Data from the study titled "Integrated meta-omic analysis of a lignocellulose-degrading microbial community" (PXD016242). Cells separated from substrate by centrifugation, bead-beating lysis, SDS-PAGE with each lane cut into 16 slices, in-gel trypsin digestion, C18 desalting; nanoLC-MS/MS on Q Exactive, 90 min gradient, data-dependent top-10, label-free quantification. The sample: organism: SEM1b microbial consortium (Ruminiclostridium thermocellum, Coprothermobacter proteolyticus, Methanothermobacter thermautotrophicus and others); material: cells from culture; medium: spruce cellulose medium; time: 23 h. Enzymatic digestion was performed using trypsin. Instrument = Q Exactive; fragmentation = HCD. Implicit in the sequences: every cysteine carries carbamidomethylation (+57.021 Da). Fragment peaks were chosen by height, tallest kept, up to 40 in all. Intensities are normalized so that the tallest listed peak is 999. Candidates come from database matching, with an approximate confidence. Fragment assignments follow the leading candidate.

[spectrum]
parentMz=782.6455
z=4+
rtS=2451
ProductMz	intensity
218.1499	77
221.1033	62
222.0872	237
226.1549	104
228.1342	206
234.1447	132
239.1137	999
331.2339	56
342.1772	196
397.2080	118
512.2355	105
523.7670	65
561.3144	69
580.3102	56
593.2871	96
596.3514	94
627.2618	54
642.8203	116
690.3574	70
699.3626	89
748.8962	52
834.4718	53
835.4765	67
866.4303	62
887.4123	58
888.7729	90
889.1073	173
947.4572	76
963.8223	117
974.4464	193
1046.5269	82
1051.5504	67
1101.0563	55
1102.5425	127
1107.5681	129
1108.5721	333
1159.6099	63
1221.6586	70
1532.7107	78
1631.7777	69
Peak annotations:
221.1033  b2-H2O
226.1549  internal PK
234.1447  y2
239.1137  b2
397.2080  y3
512.2355  y4
561.3144  b5
593.2871  b11++
627.2618  y5
642.8203  b12++
690.3574  b13-H2O++
699.3626  b13++
748.8962  b14++
887.4123  y7
888.7729  y24+++
889.1073  y24+++ isotope
963.8223  y26+++
974.4464  y8
1102.5425  y9
1532.7107  y13
1631.7777  y14
ID: THPKPTHEGAEVIVVDDSIKSFLDDYSK (prob. 0.99)
Modifications: none
Formula: C139H215N35O47
Explained intensity: 59%
Cleavages seen: 15 of 27
Observed mass: 3126.553 Da
Residues the ladder does not order: T1-H2, P3-K4, T6-E11, D16-I19, F22-L23, S27-K28